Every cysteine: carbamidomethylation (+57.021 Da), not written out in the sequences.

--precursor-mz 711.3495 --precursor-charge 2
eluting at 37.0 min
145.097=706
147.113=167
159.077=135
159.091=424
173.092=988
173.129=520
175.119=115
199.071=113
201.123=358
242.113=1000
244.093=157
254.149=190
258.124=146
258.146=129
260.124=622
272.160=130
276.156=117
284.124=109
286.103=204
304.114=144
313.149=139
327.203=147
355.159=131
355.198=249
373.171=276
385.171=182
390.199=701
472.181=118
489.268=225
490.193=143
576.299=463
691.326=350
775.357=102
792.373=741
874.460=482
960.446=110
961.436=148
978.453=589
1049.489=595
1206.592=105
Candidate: TASLAWTDSVNEK 0.99
Monoisotopic mass: 1420.6834 Da; Explained intensity: 85%; Backbone bonds with an ion: 11 of 12; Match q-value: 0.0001; Protein match: Trehalose-phosphatase (MMYC01_201933, A0A175WCT4); Organism: Madurella mycetomatis; Observed mass: 1420.684 Da; Order not fixed by the main ion series: T1-A2
Ions assigned:
mz,ion
147.113,y1+ +K
276.156,y2+ +E
390.199,y3+ +N
489.268,y4+ +V
576.299,y5+ +S
691.326,y6+ +D
792.373,y7+ +T
978.453,y8+ +W
1049.489,y9+ +A
173.092,b2+ +TA
260.124,b3+ +S
258.146,y2-H2O+
373.171,y3-NH3+
960.446,y8-H2O+
242.113,b3-H2O+
355.198,b4-H2O+
145.097,a2+
159.077,AS internal
173.129,SL-CO internal
201.123,SL internal
244.093,NE internal
254.149,ASL-H2O internal
258.124,AW internal
272.160,ASL internal
286.103,TDS-H2O internal
304.114,TDS internal
490.193,WTDS internal
159.091,Imm-W

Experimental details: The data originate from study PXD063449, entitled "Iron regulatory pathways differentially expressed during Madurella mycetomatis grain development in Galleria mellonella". This one is from Madurella mycetomatis. Sample details: strain: MM55; material: mycelia; treatment: iron limitation; time: 7 days; medium: iron-deplete yeast nitrogen base with glucose and glutamine, pH 6.5; extract: SDS lysate, FASP tryptic digest. Proteins were subjected to digestion with trypsin. Setup: Q Exactive, HCD.